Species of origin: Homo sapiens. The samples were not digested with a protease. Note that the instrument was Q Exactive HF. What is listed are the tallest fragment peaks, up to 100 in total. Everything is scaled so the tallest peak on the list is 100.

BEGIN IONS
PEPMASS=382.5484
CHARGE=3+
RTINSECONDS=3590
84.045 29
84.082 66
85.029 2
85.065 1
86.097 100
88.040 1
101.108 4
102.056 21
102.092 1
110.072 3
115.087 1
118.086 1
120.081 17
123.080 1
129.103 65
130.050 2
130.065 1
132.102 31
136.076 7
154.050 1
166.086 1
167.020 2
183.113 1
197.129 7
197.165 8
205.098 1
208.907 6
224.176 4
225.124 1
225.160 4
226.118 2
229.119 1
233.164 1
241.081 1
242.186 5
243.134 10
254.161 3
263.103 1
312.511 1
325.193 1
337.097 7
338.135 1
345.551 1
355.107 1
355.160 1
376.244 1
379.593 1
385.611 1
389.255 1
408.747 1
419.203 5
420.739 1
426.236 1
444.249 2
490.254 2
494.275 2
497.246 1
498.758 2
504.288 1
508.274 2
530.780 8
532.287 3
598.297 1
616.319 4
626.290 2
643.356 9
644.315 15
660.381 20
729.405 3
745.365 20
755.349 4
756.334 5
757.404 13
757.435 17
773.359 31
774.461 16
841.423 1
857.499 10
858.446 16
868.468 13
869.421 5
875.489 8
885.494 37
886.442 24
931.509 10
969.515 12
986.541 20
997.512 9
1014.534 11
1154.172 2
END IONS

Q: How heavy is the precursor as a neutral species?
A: Take the m/z, subtract 1.00728, multiply what remains by 3, and you get 1144.623 Da.

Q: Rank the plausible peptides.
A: KLFDRPQEL (prob. 0.99)

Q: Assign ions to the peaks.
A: 84.045 imm(E-H2O) | 84.082 imm(K-NH3) | 86.097 imm(L/I) | 88.040 imm(D) | 101.108 a1 | 102.056 imm(E) | 120.081 imm(F) | 132.102 y1 | 224.176 b2-H2O | 225.160 b2-NH3 | 242.186 b2 | 243.134 y2-H2O | 355.160 int PQE | 389.255 b3 | 419.203 int FDR | 497.246 int DRPQ | 532.287 int LFDR | 643.356 b5-NH3 | 660.381 b5 | 757.435 b6 | 857.499 a7 | 868.468 b7-NH3 | 885.494 b7 | 886.442 y7-H2O | 986.541 a8 | 997.512 b8-NH3 | 1014.534 b8

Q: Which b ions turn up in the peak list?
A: b2, b3, b5, b6, b7 and b8.

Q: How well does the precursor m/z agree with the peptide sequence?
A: The theoretical m/z is 382.5486, which gives an error of -0.6 ppm.

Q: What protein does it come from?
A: DENN domain-containing protein 4C (DENND4C, Q5VZ89), residues 717 to 725.

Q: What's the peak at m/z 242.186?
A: m/z 242.186: b2, the first 2 residues (KL), charge 1+.